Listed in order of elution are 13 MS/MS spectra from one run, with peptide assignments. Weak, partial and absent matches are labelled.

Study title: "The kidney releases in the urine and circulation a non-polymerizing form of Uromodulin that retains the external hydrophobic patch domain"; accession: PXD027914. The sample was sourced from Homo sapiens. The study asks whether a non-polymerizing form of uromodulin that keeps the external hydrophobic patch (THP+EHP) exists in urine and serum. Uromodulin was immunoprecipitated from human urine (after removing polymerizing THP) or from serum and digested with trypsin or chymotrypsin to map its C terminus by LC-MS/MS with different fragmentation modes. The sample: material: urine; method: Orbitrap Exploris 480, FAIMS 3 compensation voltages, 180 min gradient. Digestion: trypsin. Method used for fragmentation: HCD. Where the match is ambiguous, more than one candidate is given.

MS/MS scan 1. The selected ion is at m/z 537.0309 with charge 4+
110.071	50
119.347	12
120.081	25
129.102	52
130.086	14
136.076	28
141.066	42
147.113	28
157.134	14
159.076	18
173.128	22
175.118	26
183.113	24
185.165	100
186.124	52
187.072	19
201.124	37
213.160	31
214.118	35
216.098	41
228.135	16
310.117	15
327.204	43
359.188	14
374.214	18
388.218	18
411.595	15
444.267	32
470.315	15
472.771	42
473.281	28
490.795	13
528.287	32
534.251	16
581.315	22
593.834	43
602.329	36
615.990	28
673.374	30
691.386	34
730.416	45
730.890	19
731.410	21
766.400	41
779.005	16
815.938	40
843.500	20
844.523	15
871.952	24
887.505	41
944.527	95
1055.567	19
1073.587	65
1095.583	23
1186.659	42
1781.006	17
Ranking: {"AN[Deamidated]LSQVADHLDHIKEVAGAR": "fairly confident, 90%"}
Bonds covered: 14 of 19
Ion assignments:
110.071 H immonium
730.416 y7
766.400 y14++
815.938 y15++
602.329 y6
673.374 y12++
473.281 y5
615.990 y17+++
175.118 y1
1095.583 y10
843.500 y8
730.890 y13++
187.072 b2
374.214 y4
159.076 a2
228.135 int VAG
490.795 y9++

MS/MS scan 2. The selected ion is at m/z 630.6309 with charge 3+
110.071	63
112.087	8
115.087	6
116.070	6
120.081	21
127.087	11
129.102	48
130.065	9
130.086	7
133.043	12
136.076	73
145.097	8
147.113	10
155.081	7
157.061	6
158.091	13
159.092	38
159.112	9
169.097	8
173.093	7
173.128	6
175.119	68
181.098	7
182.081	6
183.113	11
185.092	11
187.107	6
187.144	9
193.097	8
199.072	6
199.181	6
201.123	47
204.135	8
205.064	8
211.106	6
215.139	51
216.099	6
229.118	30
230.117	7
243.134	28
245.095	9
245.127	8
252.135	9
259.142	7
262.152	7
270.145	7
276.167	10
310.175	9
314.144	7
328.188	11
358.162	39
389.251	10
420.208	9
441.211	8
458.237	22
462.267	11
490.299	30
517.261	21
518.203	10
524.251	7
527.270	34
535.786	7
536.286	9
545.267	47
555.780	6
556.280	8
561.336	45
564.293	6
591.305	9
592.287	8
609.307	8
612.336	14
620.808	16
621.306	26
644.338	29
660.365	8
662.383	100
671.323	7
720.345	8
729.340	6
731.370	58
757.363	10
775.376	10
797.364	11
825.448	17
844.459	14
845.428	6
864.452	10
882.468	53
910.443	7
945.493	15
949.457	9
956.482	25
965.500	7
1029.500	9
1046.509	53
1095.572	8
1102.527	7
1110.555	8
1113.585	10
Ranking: {"LEN[Deamidated]LSSSEM[Oxidation]GYTATLTR": "fairly confident, 90%"}
Bonds covered: 11 of 16
Ion assignments:
662.383 y6
136.076 Y immonium
175.119 y1
882.468 y8
215.139 a2
561.336 y5
358.162 b3
490.299 y4
243.134 b2
825.448 y7
158.091 y1-NH3
389.251 y3
864.452 y8-H2O
276.167 y2
1029.500 y9
112.087 R-NH3 immonium
965.500 y9-CH4SO
259.142 y2-NH3

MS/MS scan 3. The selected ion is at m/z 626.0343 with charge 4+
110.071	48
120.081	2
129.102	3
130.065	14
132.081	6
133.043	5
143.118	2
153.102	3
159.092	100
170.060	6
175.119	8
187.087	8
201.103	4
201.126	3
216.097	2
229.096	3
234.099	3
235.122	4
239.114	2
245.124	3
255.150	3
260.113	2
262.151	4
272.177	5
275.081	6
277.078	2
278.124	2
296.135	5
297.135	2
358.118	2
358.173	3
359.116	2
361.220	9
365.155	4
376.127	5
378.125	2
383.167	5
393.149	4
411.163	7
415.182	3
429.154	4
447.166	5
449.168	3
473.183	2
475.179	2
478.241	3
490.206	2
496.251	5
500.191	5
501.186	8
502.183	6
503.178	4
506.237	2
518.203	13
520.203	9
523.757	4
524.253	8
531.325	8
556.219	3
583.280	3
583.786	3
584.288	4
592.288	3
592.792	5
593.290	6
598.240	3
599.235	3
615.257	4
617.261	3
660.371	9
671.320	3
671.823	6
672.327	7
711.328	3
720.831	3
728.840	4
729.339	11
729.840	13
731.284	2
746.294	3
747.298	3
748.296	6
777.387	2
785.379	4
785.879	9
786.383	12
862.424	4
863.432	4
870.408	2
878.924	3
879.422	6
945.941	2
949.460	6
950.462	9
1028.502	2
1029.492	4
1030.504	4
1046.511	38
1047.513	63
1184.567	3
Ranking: {"C[Carbamidomethyl]NTAAPMWLN[Deamidated]GTHPSSDEGIVSR": "fairly confident, 90%"}
Bonds covered: 18 of 22
Ion assignments:
159.092 W immonium
110.071 H immonium
1046.511 y10
518.203 b5
660.371 y6
361.220 y3
531.325 y5
175.119 y1
411.163 int N[Deamidated]GTH
275.081 b2
949.460 y9
376.127 b3
447.166 b4
500.191 b5-H2O
296.135 int GTH
133.043 a1
262.151 y2
863.432 y8 iso1
429.154 b4-H2O
523.757 y10++
862.424 y8
1030.504 y10-NH3 iso1
1029.492 y10-NH3
615.257 b6
728.840 y14++
785.379 y15++
584.288 y11-H2O++ iso2
592.288 y11++
671.320 y13++
583.786 y11-H2O++ iso1
583.280 y11-H2O++
245.124 y2-NH3
746.294 b7
415.182 int PMW
358.173 int NTAA
278.124 int GTH-H2O
358.118 b3-H2O
490.206 a5
216.097 int NT
239.114 int TH
1028.502 y10-H2O

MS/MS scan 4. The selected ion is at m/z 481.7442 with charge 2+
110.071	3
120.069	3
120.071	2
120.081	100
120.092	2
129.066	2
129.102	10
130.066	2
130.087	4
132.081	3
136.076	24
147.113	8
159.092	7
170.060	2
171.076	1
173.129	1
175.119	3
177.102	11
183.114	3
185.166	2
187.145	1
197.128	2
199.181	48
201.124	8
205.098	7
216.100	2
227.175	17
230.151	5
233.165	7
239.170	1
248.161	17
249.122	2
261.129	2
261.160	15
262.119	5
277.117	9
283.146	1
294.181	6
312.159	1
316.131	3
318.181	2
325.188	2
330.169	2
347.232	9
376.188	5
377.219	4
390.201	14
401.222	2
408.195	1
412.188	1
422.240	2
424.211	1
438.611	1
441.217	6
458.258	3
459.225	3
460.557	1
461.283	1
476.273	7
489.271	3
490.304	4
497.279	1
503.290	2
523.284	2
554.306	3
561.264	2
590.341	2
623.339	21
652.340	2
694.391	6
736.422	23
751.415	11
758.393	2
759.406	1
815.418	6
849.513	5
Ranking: {"FGGFLM[Oxidation]FK": "fairly confident, 95%"}
Bonds covered: 7 of 7; Cleavage: one end was not made by the enzyme
Ion assignments:
120.081 F immonium
751.415 y7-CH4SO
177.102 a2
129.102 y1-H2O
147.113 y1
205.098 b2
815.418 y7
694.391 y6-CH4SO
294.181 y2
441.217 y3
262.119 b3
490.304 y4-CH4SO
130.087 y1-NH3
377.219 y3-CH4SO
554.306 y4
758.393 y6
318.181 int GFL
408.195 int FLM[Oxidation]

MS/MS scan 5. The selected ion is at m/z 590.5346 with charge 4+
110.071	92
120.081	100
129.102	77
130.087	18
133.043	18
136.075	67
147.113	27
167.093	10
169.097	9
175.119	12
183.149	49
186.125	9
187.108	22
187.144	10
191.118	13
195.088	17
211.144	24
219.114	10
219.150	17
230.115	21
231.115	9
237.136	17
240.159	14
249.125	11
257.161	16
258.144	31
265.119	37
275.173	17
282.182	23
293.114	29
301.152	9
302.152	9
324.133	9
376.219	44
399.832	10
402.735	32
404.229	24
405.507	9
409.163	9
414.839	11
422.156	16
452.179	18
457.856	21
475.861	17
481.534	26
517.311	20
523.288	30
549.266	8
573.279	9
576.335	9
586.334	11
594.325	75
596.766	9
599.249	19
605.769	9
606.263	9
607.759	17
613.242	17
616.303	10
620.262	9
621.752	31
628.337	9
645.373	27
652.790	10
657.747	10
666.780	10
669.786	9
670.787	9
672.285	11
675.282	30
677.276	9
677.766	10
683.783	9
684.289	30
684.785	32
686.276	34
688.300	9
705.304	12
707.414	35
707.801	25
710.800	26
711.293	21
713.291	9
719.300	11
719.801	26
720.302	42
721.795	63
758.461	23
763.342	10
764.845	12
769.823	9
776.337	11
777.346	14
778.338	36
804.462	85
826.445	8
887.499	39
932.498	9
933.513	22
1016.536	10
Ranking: none found

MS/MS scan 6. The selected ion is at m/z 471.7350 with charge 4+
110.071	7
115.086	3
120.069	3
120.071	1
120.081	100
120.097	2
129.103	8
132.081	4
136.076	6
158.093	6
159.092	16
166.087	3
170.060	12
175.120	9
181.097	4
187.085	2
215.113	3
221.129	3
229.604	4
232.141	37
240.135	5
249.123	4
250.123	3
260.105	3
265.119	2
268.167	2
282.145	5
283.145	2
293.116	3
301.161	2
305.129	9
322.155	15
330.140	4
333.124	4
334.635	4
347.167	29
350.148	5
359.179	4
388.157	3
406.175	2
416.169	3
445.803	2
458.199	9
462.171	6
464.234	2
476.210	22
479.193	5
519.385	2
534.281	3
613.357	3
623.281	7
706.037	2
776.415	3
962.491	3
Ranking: {"WYEIEKIPTTFEN[Deamidated]GR": "confident, 99%"}
Bonds covered: 8 of 14
Ion assignments:
120.081 F immonium
232.141 y2
347.167 y3
476.210 y4
159.092 W immonium
322.155 a2
175.120 y1
458.199 y4-H2O
623.281 y5
158.093 y1-NH3
136.076 Y immonium
350.148 b2
479.193 b3
330.140 y3-NH3
249.123 int TF
229.604 y4-H2O++
962.491 b7
215.113 y2-NH3
293.116 int YE
221.129 int TF-CO
265.119 int YE-CO

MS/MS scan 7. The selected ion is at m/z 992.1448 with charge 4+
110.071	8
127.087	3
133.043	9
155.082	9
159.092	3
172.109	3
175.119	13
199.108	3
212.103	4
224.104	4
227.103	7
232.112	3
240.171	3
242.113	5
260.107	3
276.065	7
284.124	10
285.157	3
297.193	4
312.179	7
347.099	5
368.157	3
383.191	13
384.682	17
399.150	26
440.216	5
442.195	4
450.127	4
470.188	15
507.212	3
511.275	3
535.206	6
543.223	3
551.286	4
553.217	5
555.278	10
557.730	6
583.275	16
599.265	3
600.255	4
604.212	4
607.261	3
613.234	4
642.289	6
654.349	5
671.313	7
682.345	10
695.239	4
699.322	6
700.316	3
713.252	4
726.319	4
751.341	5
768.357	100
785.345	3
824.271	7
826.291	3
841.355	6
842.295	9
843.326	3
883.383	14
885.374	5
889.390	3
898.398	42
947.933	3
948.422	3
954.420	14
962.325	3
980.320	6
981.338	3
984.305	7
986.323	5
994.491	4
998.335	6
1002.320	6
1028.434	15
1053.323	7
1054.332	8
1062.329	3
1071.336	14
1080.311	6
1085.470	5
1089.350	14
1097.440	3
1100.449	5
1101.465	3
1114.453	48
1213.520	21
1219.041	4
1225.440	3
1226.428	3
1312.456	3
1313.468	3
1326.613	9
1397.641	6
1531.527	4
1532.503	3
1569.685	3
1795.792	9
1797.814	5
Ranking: no peptide assigned

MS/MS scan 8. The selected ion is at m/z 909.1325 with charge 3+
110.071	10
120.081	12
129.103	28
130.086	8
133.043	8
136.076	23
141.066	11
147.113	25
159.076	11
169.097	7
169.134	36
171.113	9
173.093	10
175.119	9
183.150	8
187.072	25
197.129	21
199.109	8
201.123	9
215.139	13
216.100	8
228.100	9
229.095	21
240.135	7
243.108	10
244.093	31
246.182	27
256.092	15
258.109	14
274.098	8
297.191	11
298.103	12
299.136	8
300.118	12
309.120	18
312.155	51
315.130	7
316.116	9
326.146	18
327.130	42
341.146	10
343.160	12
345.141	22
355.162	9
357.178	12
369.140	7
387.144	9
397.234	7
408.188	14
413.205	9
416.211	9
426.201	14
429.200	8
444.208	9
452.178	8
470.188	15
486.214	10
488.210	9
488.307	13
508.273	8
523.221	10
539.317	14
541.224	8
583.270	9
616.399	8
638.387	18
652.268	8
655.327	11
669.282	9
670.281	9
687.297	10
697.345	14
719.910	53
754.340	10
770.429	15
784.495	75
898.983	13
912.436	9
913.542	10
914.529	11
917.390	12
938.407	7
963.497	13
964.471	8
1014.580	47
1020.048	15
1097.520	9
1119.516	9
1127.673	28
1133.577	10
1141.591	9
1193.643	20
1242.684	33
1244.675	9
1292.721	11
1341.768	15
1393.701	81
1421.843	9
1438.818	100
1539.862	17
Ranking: {"ADGTVN[Deamidated]QIEGEATPVN[Deamidated]LTEPAKLEVK": "leaning, 65%", "ADGTVNQ[Deamidated]IEGEATPVN[Deamidated]LTEPAKLEVK": "doubtful, 30%"}
Ion assignments (top candidate):
1438.818 y13
784.495 y7
719.910 y13++
312.155 int PVN[Deamidated]
1014.580 y9
327.130 b4-H2O
169.134 int PV-CO
1242.684 y11
244.093 b3
129.103 y1-H2O
1127.673 y10
246.182 y2
147.113 y1
187.072 b2
345.141 b4
197.129 int PV
638.387 int PAKLEV
1539.862 y14
770.429 y14++
1341.768 y12
1020.048 y19++
539.317 int PAKLE
426.201 b5-H2O
258.109 int GEA
898.983 y17++
215.139 int LT
488.307 y4
963.497 y18++
357.178 int N[Deamidated]QI
298.103 int EGE-H2O
343.160 int VN[Deamidated]Q
159.076 a2
297.191 int PAK
655.327 int PVN[Deamidated]LTE
173.093 int AT
687.297 b7
913.542 y8
316.116 int EGE
669.282 b7-H2O
413.205 int TPVN[Deamidated]
444.208 b5
1141.591 y21++
416.211 a5
201.123 int TV
171.113 int TP-CO
429.200 int IEGE
199.109 int TP
616.399 y5
216.100 a3
541.224 b6-H2O
130.086 y1-NH3
169.097 int PA

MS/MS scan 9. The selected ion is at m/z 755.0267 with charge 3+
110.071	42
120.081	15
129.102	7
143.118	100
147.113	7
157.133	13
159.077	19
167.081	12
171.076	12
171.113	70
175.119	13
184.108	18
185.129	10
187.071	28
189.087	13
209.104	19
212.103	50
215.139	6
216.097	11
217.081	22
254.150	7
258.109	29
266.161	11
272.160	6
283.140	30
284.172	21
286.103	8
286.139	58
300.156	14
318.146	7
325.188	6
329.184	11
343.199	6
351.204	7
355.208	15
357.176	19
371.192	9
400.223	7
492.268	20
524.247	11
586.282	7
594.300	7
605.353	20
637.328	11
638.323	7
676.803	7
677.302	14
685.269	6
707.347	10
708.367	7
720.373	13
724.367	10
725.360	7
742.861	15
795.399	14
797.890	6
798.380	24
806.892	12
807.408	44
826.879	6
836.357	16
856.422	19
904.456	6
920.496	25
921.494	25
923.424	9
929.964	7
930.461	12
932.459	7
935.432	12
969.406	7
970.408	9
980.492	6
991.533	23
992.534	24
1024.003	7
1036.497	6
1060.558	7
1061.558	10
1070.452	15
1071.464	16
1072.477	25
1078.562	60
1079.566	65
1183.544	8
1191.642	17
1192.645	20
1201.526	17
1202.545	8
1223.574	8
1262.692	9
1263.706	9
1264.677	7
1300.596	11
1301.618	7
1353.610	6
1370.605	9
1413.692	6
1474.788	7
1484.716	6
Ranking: {"TN[Deamidated]STFVQALVEHVKEEC[Carbamidomethyl]DR": "fairly confident, 90%"}
Bonds covered: 13 of 18
Ion assignments:
110.071 H immonium
1072.477 y8
798.380 y13-NH3++
217.081 b2
856.422 y14++
1201.526 y9
836.357 y6
120.081 F immonium
742.861 y12++
189.087 a2
175.119 y1
935.432 y7
930.461 y15++ iso1
806.892 y13++
1300.596 y10
707.347 y11++
286.103 b3-H2O
929.964 y15++
1024.003 y17++
797.890 y13-H2O++
980.492 y16++
1484.716 y12
1413.692 y11

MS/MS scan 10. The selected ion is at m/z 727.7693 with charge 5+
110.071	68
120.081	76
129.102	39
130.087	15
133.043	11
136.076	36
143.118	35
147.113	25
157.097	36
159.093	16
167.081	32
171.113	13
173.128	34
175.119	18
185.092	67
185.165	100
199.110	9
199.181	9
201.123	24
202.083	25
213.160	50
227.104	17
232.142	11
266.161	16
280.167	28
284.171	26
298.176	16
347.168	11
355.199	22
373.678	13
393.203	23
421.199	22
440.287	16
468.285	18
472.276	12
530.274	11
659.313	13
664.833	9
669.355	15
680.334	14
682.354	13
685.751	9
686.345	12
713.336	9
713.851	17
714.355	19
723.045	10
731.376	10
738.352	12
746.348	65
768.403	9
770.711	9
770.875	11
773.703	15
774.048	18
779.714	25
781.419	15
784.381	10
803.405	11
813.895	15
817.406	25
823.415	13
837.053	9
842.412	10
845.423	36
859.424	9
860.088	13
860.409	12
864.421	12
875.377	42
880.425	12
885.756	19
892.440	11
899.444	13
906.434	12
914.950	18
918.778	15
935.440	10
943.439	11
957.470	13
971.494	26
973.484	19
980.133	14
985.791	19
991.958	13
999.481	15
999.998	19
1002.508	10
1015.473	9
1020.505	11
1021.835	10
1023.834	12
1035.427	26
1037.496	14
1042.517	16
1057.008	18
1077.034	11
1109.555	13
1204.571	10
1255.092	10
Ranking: {"VLPSLGISNVFTSHADLSGISNHSN[Deamidated]IQVSEM[Oxidation]VHK": "tentative, 50%", "VLPSLGISNVFTSHADLSGISN[Deamidated]HSNIQVSEM[Oxidation]VHK": "doubtful, 20%", "VLPSLGISN[Deamidated]VFTSHADLSGISNHSNIQVSEM[Oxidation]VHK": "doubtful, 5%", "something else": "doubtful, 25%"}
Ion assignments (top candidate):
185.165 a2
120.081 F immonium
110.071 H immonium
746.348 y6
213.160 b2
129.102 y1-H2O
845.423 y7
280.167 int LPS-H2O
284.171 y2
147.113 y1
355.199 int PSLG
885.756 y24+++
985.791 y27+++
973.484 y8
468.285 int PSLGI
774.048 y21+++
266.161 y2-H2O
1042.517 y29+++
298.176 int LPS
813.895 y14++
918.778 y25+++
130.087 y1-NH3
781.419 y7-CH4SO
659.313 y5
373.678 y6++
682.354 y6-CH4SO
530.274 y4
713.336 y12++

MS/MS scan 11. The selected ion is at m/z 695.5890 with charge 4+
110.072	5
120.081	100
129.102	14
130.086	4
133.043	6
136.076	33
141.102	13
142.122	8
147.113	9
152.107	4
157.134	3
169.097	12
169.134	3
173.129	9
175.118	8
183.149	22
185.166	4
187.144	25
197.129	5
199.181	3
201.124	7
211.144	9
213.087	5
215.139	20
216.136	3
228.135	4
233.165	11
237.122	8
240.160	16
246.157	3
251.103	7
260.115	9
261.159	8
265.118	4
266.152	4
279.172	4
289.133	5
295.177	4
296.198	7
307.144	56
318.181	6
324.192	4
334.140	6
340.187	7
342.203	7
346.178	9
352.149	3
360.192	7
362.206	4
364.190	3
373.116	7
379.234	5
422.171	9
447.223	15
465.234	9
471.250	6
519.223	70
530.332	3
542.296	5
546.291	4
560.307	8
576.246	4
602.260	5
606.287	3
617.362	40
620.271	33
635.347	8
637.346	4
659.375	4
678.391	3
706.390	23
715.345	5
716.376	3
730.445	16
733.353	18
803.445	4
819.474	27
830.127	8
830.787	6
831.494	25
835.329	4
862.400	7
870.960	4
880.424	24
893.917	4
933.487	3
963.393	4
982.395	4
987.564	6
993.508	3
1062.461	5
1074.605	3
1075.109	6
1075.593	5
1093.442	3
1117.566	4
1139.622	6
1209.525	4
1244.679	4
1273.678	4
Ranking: {"ITYSIVQTN[Deamidated]C[Carbamidomethyl]SKENFLFLTPDC[Carbamidomethyl]K": "tentative, 40%", "ITYSIVQTNC[Carbamidomethyl]SKEN[Deamidated]FLFLTPDC[Carbamidomethyl]K": "doubtful, 35%", "ITYSIVQ[Deamidated]TNC[Carbamidomethyl]SKENFLFLTPDC[Carbamidomethyl]K": "doubtful, 10%"}
Ion assignments (top candidate):
120.081 F immonium
519.223 y4
307.144 y2
136.076 Y immonium
620.271 y5
187.144 a2
880.424 y7
215.139 b2
733.353 y6
447.223 b4-H2O
129.102 y1-H2O
233.165 int FL-CO
260.115 y4++
465.234 b4
422.171 y3
147.113 y1
173.129 int SI-CO
560.307 b5-H2O
237.122 int TY-CO
261.159 int FL
251.103 int YS
201.124 int SI
373.116 int PDC[Carbamidomethyl]
360.192 b3-H2O
334.140 int TYS-H2O
133.043 C(cam) immonium
197.129 b2-H2O
715.345 y6-H2O
213.087 int PD
602.260 y5-H2O
289.133 y2-H2O
228.135 int VQ
659.375 b6-H2O
265.118 int TY
893.917 b15++
130.086 y1-NH3
362.206 int FLT
993.508 y8
216.136 int SK
352.149 int TYS

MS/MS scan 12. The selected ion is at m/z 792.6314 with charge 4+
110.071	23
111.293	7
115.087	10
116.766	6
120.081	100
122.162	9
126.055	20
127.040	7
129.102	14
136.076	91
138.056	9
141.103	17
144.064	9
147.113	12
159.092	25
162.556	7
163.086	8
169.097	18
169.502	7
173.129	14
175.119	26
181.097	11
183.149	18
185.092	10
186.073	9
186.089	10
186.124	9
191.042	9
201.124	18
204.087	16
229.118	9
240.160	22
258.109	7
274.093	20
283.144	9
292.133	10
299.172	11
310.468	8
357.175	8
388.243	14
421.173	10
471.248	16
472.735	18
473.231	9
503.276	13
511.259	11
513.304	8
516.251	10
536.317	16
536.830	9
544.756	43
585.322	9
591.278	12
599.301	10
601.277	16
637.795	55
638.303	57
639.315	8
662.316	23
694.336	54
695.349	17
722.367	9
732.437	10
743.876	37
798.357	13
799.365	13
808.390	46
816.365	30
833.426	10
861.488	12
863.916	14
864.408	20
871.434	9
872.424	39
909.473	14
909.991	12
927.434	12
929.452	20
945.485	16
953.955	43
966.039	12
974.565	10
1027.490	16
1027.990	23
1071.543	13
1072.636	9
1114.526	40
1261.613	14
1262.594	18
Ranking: {"[Carbamyl]-FSSHVGGTLGQFYQEVLWGSPAASDDGRR": "tentative, 40%", "something else": "tentative, 60%"}
Ion assignments:
120.081 F immonium
136.076 Y immonium
637.795 y12++
694.336 y13++
808.390 y15++
544.756 y11++
953.955 y17++
1114.526 b11
872.424 y16++
743.876 y14++
816.365 b8
175.119 y1
159.092 W immonium
1027.990 y18++ iso1
110.071 H immonium
929.452 b9
169.097 int PA
201.124 int EV-CO
472.735 y9++
141.103 int PA-CO
601.277 b5
1027.490 y18++
1261.613 b12
388.243 y3
863.916 y16-NH3++
799.365 b8-H2O iso1
798.357 b8-H2O
503.276 y4
927.434 y9-NH3
299.172 int LGQ
292.133 b5-H2O++
186.089 int GQ
516.251 y10++
185.092 int SP
421.173 int YQE
229.118 int EV
283.144 y8+++
357.175 int QEV
163.086 a1
258.109 int QE

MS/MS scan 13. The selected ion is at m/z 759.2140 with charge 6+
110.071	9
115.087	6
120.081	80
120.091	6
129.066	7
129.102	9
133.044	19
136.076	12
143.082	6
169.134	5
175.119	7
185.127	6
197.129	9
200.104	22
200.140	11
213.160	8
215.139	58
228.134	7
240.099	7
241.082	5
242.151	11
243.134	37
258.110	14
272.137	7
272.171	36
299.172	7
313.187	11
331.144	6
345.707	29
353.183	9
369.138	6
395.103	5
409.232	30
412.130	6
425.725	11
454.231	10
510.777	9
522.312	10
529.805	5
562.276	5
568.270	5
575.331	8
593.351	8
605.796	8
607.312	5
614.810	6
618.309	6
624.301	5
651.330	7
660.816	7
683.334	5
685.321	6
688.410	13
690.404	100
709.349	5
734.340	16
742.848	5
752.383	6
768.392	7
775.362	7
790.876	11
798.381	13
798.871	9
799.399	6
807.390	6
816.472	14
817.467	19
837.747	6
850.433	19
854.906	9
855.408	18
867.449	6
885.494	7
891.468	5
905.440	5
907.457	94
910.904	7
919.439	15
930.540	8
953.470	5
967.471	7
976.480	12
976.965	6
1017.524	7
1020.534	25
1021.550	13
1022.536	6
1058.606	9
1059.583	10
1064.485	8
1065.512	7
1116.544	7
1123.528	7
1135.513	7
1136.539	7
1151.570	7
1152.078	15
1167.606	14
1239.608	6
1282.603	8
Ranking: {"LEPVHLQLQC[Carbamidomethyl]M[Oxidation]SQEQLAQVAANATKEFTEAFLGC[Carbamidomethyl]PAIHPR as its M+1 isotope": "fairly confident, 85%", "something else": "doubtful, 15%"}
Bonds covered: 18 of 39
Ion assignments:
690.404 y6
907.457 y8
120.081 F immonium
215.139 a2
243.134 b2
272.171 y2
409.232 y3
345.707 y6++
1020.534 y9
200.104 int AQ
850.433 y7
133.044 C(cam) immonium
817.467 b7
855.408 b14++
1152.078 b20-NH3++
919.439 b15++
258.110 int QE
1167.606 y10
688.410 int PVHLQL
242.151 int LQ
200.140 int QV-CO
790.876 b13++
313.187 int QLA
425.725 y7++
522.312 y4
454.231 y8++
197.129 int PV
1058.606 b9
510.777 y9++
110.071 H immonium
593.351 y5
575.331 int PVHLQ
930.540 b8
240.099 int QE-H2O
1116.544 b19-NH3++
910.904 b15-NH3++
967.471 b16-NH3++
1151.570 b20-H2O++
175.119 y1
228.134 int QV
299.172 int AQV
799.399 y14-H2O++
143.082 int AA
115.087 int AA-CO
331.144 int LGC[Carbamidomethyl]
185.127 int LA
683.334 b11++
395.103 int C[Carbamidomethyl]M[Oxidation]S
529.805 b9++
169.134 int PV-CO